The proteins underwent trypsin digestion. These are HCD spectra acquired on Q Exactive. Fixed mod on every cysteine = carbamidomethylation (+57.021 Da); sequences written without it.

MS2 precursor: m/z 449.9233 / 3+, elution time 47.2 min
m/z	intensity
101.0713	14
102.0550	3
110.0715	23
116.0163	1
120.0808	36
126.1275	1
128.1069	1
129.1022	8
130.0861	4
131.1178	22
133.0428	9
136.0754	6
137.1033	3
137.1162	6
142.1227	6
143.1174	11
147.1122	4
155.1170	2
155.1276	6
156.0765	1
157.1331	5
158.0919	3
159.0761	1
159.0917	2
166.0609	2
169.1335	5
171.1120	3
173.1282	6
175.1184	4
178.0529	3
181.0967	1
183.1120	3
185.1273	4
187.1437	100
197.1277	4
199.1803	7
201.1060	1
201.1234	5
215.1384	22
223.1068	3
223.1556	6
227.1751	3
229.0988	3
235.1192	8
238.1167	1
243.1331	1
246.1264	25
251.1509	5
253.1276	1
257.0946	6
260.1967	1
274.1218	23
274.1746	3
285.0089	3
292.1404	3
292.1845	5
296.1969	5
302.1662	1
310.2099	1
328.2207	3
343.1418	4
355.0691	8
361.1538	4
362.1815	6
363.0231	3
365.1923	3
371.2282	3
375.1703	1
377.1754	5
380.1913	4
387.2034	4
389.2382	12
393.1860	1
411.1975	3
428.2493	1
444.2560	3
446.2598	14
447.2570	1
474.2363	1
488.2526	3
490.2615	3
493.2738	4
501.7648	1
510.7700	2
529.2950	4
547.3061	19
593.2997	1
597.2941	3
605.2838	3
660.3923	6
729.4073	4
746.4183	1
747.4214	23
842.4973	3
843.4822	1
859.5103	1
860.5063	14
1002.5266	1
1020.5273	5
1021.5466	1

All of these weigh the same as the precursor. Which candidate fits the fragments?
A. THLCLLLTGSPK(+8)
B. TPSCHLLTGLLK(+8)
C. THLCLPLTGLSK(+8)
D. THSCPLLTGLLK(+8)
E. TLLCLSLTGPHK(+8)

TLLCLSLTGPHK(+8) (E). Matched ions (b and y): 1 for A, 1 for B, 1 for C, 1 for D and 13 for E.

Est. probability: 99%
Matched peaks: 187.14 a2 | 246.13 int LC-CO | 274.12 int LC | 110.07 imm. H | 747.42 y7 | 215.14 b2 | 547.31 y5 | 446.26 y4 | 860.51 y8 | 389.24 y3 | 133.04 imm. C(cam) | 235.12 int PH | 199.18 int LL-CO | 660.39 y6 | 137.12 y1-H2O | 173.13 int LS-CO | 155.13 y1 | 201.12 int LS | 292.18 y2 | 1020.53 y9 | 361.15 int CLS | 729.41 y7-H2O | 387.20 int LLC | 343.14 int CLS-H2O | 197.13 b2-H2O | 529.30 y5-H2O | 274.17 y2-H2O | 292.14 int GPH | 488.25 b4 | 328.22 b3 | 842.50 y8-H2O | 371.23 y3-H2O | 227.18 int LL | 183.11 int LS-H2O | 510.77 y9²⁺ | 393.19 int TGPH | 159.08 int TG | 501.76 y9-H2O²⁺ | 1002.53 y9-H2O | 428.25 y4-H2O | 474.24 int LCLS | 843.48 y8-NH3 | 310.21 b3-H2O